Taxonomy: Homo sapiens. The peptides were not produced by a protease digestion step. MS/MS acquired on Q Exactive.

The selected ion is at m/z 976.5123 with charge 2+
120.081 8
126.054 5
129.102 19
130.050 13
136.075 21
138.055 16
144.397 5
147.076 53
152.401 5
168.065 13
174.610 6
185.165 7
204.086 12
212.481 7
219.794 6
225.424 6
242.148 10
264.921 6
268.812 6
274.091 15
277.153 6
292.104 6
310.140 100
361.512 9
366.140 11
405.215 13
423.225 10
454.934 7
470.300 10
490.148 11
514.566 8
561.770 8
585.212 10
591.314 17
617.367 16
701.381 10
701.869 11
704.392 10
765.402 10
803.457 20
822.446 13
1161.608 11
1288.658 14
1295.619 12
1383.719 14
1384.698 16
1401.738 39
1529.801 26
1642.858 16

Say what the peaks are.
147.076 y1 +Q, 310.140 y2 +Y, 423.225 y3 +L, 470.300 b4, 617.367 b5 +F, 704.392 b6 +S, 803.457 b7 +V, 1288.658 b11, 1401.738 b12 +L, 701.381 b12^2, 1529.801 b13 +Q, 765.402 b13^2, 1642.858 b14 +L, 130.050 y1-NH3, 405.215 y3-H2O, 1383.719 b12-H2O, 1384.698 b12-NH3, 185.165 a2, 242.148 int. QL, 277.153 int. LY, 120.081 imm F, 136.075 imm Y

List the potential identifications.
#1 LVKEFSVNENQLQLYQ, probability 0.99

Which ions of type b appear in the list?
b4, b5, b6, b7, b11, b12, b13 and b14.

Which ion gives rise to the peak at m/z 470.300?
mz=470.300; ion=b4; description=the first 4 residues (LVKE), charge 1+

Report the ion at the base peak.
m/z 310.140 is labelled y2, which refers to the last 2 residues (YQ), charge 1+.

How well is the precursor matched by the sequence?
Against the calculated m/z of 976.5098, the error is +2.5 ppm.